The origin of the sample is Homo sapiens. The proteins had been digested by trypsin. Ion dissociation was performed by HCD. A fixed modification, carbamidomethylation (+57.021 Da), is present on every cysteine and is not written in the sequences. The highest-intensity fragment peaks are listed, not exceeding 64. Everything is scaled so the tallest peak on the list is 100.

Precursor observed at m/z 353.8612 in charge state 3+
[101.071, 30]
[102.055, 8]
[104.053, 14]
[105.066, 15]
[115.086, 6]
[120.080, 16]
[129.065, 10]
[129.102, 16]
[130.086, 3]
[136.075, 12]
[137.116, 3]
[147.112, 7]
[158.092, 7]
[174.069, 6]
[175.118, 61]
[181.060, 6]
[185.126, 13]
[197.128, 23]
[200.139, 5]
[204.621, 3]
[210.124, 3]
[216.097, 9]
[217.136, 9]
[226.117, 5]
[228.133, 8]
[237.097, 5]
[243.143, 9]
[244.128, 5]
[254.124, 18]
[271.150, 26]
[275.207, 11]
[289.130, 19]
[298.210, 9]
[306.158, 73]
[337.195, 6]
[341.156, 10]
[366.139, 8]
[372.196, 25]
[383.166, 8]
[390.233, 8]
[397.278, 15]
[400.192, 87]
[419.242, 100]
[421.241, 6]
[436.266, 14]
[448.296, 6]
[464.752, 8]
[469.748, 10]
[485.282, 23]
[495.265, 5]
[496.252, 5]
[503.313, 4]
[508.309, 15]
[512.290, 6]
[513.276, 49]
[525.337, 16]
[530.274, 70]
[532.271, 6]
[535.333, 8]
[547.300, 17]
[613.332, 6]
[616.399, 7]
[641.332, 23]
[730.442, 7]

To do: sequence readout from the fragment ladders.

For the precursor at m/z 353.8612 in charge state 3+, the neutral mass is 1058.562 Da.

y ions, from the C-terminus, starting at water plus a proton (19.018):
y1 175.118: +156.100 = R
y2 306.158: +131.040 = M
y3 419.242: +113.084 = L/I
y4 547.300: +128.058 = Q
What is left from the last y ion to MH+: 512.27 = residues left unassigned

b ions in order from the N-terminus, measured from a proton (1.007):
b2 271.150: +270.143 = perhaps N + R (order unknown)
b3 400.192: +129.042 = E
b4 513.276: +113.084 = L/I
b5 641.332: +128.056 = Q
Gap from the last b ion to MH+ - H2O: 400.23 = residues left unassigned

From these steps alone: {270.143}ELQLMR. L = Leu or Ile.

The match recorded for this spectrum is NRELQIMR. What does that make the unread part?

Gap 270.143 -> NR (270.144)
Peptide mass: 1058.565 Da (calculated).

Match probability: 0.99
Peak labels: immonium Q (101.071); immonium E (102.055); immonium M (104.053); y1-17 (158.092); y1 (175.118); y3^2 (210.124); b2-17 (254.124); b2 (271.150); y2-17 (289.130); y2 (306.158); a3 (372.196); b3-17 (383.166); b3 (400.192); y3 (419.242); y7-17^2 (464.752); a4 (485.282); b4-18 (495.265); b4-17 (496.252); b4 (513.276); y4-17 (530.274); y4 (547.300); b5 (641.332)